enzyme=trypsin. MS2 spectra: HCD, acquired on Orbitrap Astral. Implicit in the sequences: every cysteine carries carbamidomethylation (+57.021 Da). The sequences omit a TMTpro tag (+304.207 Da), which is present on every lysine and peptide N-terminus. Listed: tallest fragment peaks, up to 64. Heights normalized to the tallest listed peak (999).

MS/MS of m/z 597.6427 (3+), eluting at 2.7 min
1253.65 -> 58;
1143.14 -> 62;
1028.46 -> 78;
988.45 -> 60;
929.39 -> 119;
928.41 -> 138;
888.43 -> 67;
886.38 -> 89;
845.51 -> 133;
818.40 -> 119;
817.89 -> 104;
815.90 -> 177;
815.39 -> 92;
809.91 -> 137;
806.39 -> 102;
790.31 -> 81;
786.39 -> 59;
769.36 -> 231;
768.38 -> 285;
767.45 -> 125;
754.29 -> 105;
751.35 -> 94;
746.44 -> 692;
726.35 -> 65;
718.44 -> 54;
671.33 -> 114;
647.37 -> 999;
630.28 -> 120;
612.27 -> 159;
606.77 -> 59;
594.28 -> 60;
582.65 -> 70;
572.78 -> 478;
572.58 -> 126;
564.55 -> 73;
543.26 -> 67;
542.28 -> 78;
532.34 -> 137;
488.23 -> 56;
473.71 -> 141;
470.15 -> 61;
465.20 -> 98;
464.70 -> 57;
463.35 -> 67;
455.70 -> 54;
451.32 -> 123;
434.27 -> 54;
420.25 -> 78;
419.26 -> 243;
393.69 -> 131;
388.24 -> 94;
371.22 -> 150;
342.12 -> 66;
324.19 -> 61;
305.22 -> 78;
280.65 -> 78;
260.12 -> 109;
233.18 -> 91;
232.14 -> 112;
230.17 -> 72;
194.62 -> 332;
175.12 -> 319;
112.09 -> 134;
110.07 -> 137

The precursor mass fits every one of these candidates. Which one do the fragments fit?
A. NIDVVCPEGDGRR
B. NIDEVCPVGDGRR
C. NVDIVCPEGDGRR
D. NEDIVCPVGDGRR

NIDVVCPEGDGRR (A). Matched b and y fragment ions: 14 for A, 9 for B, 10 for C and 5 for D.

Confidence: very strong
Fragment matches: 112.09 Imm-R-17; 175.12 y1; 194.62 y3^2; 280.65 y5^2; 305.22 whole tag; 371.22 y3-17; 388.24 y3; 393.69 y7^2; 419.26 b1; 464.70 y8-18^2; 465.20 y8-17^2; 473.71 y8^2; 532.34 b2; 542.28 y5-18; 543.26 y5-17; 572.78 y10^2; 612.27 int(PEGDGR); 630.28 y11^2; 647.37 b3; 671.33 y6-18; 718.44 a4; 746.44 b4; 768.38 y7-18; 769.36 y7-17; 786.39 y7; 845.51 b5; 928.41 y8-18; 929.39 y8-17; 1028.46 y9-17